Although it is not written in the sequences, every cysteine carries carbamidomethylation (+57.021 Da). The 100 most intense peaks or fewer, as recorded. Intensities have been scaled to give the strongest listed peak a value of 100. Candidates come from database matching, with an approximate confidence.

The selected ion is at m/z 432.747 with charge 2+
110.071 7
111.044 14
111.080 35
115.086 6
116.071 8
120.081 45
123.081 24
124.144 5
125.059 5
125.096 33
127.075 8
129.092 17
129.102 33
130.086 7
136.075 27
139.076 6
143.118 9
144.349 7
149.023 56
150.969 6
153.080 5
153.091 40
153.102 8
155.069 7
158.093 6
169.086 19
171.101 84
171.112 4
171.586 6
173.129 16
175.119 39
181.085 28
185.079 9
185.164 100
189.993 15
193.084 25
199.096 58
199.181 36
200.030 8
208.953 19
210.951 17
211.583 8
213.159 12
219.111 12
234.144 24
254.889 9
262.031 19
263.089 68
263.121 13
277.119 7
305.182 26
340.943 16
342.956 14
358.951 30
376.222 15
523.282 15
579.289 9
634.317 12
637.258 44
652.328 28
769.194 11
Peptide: VIEFAASK [99%]
Modified residues: none
Formula: C40H65N9O12
Calculated monoisotopic mass: 863.4753 Da
Share of listed intensity explained: 25%
Bond coverage: 5 of 7
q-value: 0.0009
Order not fixed by the main ion series: V1-I2, S7-K8
Fragment matches: imm F = 120.081, y1-H2O = 129.102, y1-NH3 = 130.086, a2 = 185.164, b2 = 213.159, y2 = 234.144, y3 = 305.182, y4 = 376.222, y5 = 523.282, y6-H2O = 634.317, y6 = 652.328

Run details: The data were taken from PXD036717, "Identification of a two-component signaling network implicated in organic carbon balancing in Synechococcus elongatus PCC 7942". Sample from Synechococcus elongatus PCC 7942 = FACHB-805. APEX2 proximity labeling with biotin phenol and H2O2, streptavidin enrichment, SDS-PAGE, in-gel trypsin digestion; nanoLC C18 with Easy-nLC 1000, Q Exactive, top-15 DDA with HCD. Experimental condition: strain: PCC 7942; material: cells; genotype: sucrose export strain (CscB-SPS); extract: streptavidin-enriched biotinylated proteins; comparison: ManS-APEX2 bait versus parent strain without fusion. The proteins had been digested by trypsin. Data were collected on Q Exactive. Fragment peaks have been charge-reduced to 1+ wherever their charge could be determined.